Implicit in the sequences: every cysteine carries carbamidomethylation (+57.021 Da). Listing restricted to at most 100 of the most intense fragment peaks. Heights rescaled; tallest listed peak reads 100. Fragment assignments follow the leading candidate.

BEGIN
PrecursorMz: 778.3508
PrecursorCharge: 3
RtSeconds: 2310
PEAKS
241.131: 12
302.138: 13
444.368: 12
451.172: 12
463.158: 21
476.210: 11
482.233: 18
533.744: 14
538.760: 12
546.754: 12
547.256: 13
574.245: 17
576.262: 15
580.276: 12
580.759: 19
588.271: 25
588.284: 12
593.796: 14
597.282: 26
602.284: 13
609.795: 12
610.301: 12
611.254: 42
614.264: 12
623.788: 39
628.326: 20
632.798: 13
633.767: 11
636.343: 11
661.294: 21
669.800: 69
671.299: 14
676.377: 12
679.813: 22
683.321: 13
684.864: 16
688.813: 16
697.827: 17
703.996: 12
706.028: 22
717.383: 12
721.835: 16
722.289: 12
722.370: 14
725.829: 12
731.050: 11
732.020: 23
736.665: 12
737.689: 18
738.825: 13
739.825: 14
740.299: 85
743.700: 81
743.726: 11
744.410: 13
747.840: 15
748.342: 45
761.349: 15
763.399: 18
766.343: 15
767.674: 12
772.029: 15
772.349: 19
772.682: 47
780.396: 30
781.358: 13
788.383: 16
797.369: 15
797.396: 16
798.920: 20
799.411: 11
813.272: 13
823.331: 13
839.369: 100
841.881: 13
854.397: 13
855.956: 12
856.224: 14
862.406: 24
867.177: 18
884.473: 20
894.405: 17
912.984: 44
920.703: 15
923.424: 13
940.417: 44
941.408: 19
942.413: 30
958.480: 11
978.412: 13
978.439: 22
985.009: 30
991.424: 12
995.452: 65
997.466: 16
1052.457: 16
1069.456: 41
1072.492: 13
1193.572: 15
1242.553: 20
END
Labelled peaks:
611.25 → y4+
740.30 → y5+ +E
839.37 → y6+ +V
940.42 → y7+ +T
1069.46 → y8+ +E
669.80 → y11++ +PTA
862.41 → y15++
894.41 → b9+
995.45 → b10+ +T
546.75 → b11++ +P
597.28 → b12++ +T
632.80 → b13++ +A
747.84 → b15++ +ET
797.37 → b16++ +V
722.29 → y5-H2O+
661.29 → y11-NH3++
978.44 → b10-NH3+
588.27 → b12-H2O++
623.79 → b13-H2O++
688.81 → b14-NH3++
738.83 → b15-H2O++
788.38 → b16-H2O++
991.42 → b19-NH3++
772.35 → parent-H2O+++
772.68 → parent-NH3+++
547.26 → b11++ iso1
First choice: VSGNHDIGNTPTAETVEEFCR
Certainty: very high
Modifications: only the fixed ones; Formula: C96H149N29O37S; Species: Homo sapiens; Measured neutral mass: 2332.031 Da; Cleavage: one end was not made by the enzyme; Order not shown by the fragments: V1-D6, I7-N9, E18-R21

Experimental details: The biological material was derived from Homo sapiens. Sample details: material: esophagogastric junction tissue. The proteins underwent trypsin digestion. Data were collected on autoflex.